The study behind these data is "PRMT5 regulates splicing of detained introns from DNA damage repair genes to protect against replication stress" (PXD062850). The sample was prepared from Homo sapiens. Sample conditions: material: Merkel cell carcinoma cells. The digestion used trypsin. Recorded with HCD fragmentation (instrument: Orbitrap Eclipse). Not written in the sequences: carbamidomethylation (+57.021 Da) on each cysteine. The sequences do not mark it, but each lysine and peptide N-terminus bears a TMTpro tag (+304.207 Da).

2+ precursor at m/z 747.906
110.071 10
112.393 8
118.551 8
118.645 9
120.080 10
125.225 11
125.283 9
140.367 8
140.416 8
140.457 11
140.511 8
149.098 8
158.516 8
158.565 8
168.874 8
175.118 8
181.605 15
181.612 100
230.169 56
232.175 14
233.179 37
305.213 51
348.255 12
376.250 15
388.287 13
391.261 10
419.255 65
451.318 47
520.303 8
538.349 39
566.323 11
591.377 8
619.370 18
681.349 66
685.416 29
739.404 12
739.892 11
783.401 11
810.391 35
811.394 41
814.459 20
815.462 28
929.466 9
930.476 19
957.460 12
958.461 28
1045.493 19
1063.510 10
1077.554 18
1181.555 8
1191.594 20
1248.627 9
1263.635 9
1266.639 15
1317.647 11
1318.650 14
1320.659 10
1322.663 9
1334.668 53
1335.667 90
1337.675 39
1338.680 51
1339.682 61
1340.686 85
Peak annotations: 451.318: y1+ +K, 538.349: y2+ +S, 685.416: y3+ +F, 814.459: y4+ +E, 419.255: b1+ +N, 566.323: b2+ +F, 681.349: b3+ +D, 810.391: b4+ +E, 957.460: b5+ +F, 391.261: a1+, 929.466: a5+, 120.080: Imm-F, 305.213: cleaved tag
Candidates:
1. NFDEFSK	99%
Formula: C56[13C]14H105N11[15N]4O20 | Calculated monoisotopic mass: 1493.8011 Da | Intensity explained: 27% | Backbone bonds with an ion: 6 of 6 | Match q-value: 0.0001 | Source protein: Mediator of RNA polymerase II transcription subunit 1 (MED1, Q15648) | Neutral mass: 1493.797 Da